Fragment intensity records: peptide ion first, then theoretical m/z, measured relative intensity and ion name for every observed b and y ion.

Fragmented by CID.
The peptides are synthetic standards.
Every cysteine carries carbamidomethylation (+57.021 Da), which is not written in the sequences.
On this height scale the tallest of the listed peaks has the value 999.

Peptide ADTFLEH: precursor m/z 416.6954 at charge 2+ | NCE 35
156.077 300 y1+
187.071 130 b2+
273.140 10 y4++
285.119 120 y2+
288.119 120 b3+
323.663 100 y5++
381.177 420 y6++
398.203 999 y3+
435.187 40 b4+
545.272 210 y4+
548.271 130 b5+
646.320 370 y5+
677.314 30 b6+
761.346 20 y6+

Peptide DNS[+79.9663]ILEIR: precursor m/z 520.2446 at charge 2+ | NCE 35
175.119 270 y1+
230.077 160 b2+
265.668 10 y4++
288.203 749 y2+
322.211 80 y5++
397.076 120 b3+
417.246 659 y3+
462.731 849 y7++
510.160 150 b4+
530.330 999 y4+
623.244 110 b5+
643.414 200 y5+
752.286 150 b6+
810.412 180 y6+
865.370 80 b7+

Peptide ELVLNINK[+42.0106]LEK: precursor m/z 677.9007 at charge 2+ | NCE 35
243.134 130 b2+
276.155 60 y2+
342.202 190 b3+
389.239 140 y3+
450.761 30 y7++
455.286 90 b4+
507.303 250 y8++
556.837 310 y9++
559.345 110 y4+
569.329 190 b5+
604.848 20 b10++
613.379 50 y10++
673.388 90 y5+
786.472 509 y6+
796.456 30 b7+
900.515 999 y7+
966.562 70 b8+
1013.599 649 y8+
1079.646 70 b9+
1112.667 180 y9+
1208.688 130 b10+
1225.751 10 y10+

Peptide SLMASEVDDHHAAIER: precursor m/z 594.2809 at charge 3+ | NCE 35
201.123 40 b2+
332.164 40 b3+
403.201 30 b4+
417.246 30 y3+
488.283 20 y4+
490.233 20 b5+
532.249 50 y9++
559.320 20 y5+
581.784 160 y10++
646.305 160 y11++
689.821 519 y12++
725.339 599 y13++
790.860 999 y14++
803.862 10 b15++
833.438 20 y7+
948.465 10 y8+

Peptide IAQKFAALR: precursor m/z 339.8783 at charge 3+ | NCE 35
175.119 10 y1+
180.124 10 y3++
185.128 160 b2+
288.203 50 y2+
289.176 50 y5++
294.679 30 b5++
313.187 20 b3+
330.197 50 b6++
353.224 50 y6++
359.240 140 y3+
417.253 490 y7++
430.277 70 y4+
452.772 999 y8++
577.346 40 y5+

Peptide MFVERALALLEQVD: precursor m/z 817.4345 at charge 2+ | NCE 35
361.172 60 y3+
490.214 170 y4+
516.289 20 b9++
572.831 30 b10++
603.298 360 y5+
628.846 20 y11++
637.352 60 b11++
663.328 50 b5+
678.380 20 y12++
701.382 280 b12++
716.383 270 y6+
734.365 60 b6+
750.916 959 b13++
787.420 190 y7+
847.449 390 b7+
900.504 50 y8+
918.487 470 b8+
971.541 20 y9+
1031.571 999 b9+
1127.642 20 y10+
1144.655 879 b10+
1256.684 20 y11+
1273.697 230 b11+
1401.756 70 b12+

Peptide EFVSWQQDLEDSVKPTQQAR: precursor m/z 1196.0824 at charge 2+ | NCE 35
374.215 20 y3+
502.273 30 y4+
603.321 30 y5+
649.298 20 b5+
700.374 999 y6+
777.357 20 b6+
828.469 420 y7+
871.937 20 y15++
905.415 20 b7+
927.537 90 y8+
964.977 90 y16++
1008.493 150 y17++
1014.569 659 y9+
1020.442 50 b8+
1058.027 50 y18++
1129.596 210 y10+
1131.561 130 y19++
1133.526 40 b9+
1258.639 160 y11+
1262.569 40 b10+
1371.723 280 y12+
1377.596 130 b11+
1464.628 20 b12+
1486.750 140 y13+
1563.696 60 b13+
1614.808 80 y14+
1691.791 20 b14+
1742.867 40 y15+
1928.946 20 y16+

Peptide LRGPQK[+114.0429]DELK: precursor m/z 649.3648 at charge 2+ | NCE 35
260.197 420 y2+
270.192 180 b2+
327.214 40 b3+
373.706 70 y5++
389.239 260 y3+
397.735 80 b6++
424.267 30 b4+
455.249 60 b7++
486.261 180 y7++
504.266 290 y4+
519.770 400 b8++
552.325 430 b5+
576.312 420 b9++
592.823 889 y9++
746.404 240 y5+
794.463 290 b6+
874.463 70 y6+
909.490 889 b7+
971.516 100 y7+
1028.537 340 y8+
1038.533 999 b8+
1151.617 699 b9+
1184.638 20 y9+

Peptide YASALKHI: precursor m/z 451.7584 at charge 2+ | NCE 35
132.102 30 y1+
235.108 480 b2+
269.161 280 y2+
322.140 100 b3+
334.708 609 y6++
370.227 240 y7++
386.211 360 b7++
393.177 60 b4+
397.256 110 y3+
506.261 70 b5+
510.340 160 y4+
581.377 150 y5+
634.356 50 b6+
668.409 999 y6+
739.446 120 y7+
771.415 100 b7+

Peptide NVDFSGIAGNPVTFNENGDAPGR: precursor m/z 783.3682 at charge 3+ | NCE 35
329.193 239 y3+
343.664 14 y7++
400.230 113 y4+
465.207 28 y9++
476.214 70 b4+
515.257 42 y5+
538.741 84 y10++
563.246 84 b5+
572.279 155 y6+
589.265 155 y11++
620.267 56 b6+
638.799 28 y12++
686.322 141 y7+
687.326 802 y13++
733.352 506 b7+
744.347 141 y14++
772.858 436 y15++
804.389 239 b8+
808.377 999 y16++
815.364 113 y8+
861.410 98 b9+
864.919 84 y17++
893.429 127 y18++
929.407 155 y9+
936.945 197 y19++
975.453 464 b10+
1010.480 141 y20++
1067.993 98 y21++
1072.506 28 b11+
1076.476 84 y10+
1171.574 169 b12+
1177.523 98 y11+
1272.622 28 b13+
1373.644 14 y13+
1419.690 42 b14+

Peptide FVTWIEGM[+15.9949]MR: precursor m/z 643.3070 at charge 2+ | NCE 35
247.144 149 b2+
306.159 75 y2+
348.192 134 b3+
453.195 75 y3+
469.715 45 y7++
510.216 716 y4+
520.239 641 y8++
534.271 179 b4+
569.773 60 y9++
639.259 15 y5+
752.343 999 y6+
776.398 283 b6+
833.419 60 b7+
938.422 447 y7+
980.455 75 b8+
1039.470 835 y8+
1111.495 60 b9+
1138.538 30 y9+

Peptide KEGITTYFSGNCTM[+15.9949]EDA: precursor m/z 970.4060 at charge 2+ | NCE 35
334.124 20 y3+
428.250 130 b4+
470.742 20 b8++
481.160 60 y4+
529.298 110 b5+
542.769 10 b10++
582.208 110 y5+
630.346 180 b6+
679.806 20 b12++
730.330 30 b13++
742.238 120 y6+
793.409 639 b7+
803.847 40 b14++
856.281 100 y7+
868.369 250 b15++
913.303 270 y8+
925.882 999 b16++
940.477 819 b8+
1000.335 490 y9+
1027.510 320 b9+
1084.531 120 b10+
1147.403 529 y10+
1198.574 210 b11+
1310.466 230 y11+
1358.604 140 b12+
1411.514 110 y12+
1459.652 100 b13+
1512.562 150 y13+
1606.688 50 b14+
1682.667 30 y15+